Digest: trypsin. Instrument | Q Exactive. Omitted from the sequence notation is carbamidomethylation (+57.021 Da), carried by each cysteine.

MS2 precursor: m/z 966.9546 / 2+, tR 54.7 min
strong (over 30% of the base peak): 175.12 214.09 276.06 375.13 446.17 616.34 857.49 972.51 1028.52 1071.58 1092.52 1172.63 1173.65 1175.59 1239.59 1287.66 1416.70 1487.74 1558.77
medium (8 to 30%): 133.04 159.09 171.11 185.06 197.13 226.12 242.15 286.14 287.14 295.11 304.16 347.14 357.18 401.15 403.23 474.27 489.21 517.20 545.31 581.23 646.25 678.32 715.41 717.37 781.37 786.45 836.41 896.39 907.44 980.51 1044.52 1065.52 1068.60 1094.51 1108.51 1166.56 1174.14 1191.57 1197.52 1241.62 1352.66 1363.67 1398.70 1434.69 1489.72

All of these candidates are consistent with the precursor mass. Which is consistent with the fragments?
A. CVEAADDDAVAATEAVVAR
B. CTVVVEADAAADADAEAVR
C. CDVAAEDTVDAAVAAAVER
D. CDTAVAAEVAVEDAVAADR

Final answer: C, CDVAAEDTVDAAVAAAVER.

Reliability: 99%
Fragment ions: y1 +R = 175.12 | y2 +E = 304.16 | y3 +V = 403.23 | y4 +A = 474.27 | y5 +A = 545.31 | y6 +A = 616.34 | y7 +V = 715.41 | y8 +A = 786.45 | y9 +A = 857.49 | y10 +D = 972.51 | y11 +V = 1071.58 | y12 +T = 1172.63 | y13 +D = 1287.66 | y14 +E = 1416.70 | y15 +A = 1487.74 | y16 +A = 1558.77 | b2 +CD = 276.06 | b3 +V = 375.13 | b4 +A = 446.17 | b5 +A = 517.20 | b6 +E = 646.25 | y2-17 = 287.14 | y14-18 = 1398.70 | a1 = 133.04 | a3 = 347.14 | internal-VA = 171.11 | internal-VAA = 242.15 | internal-DVA = 286.14 | internal-DVAA = 357.18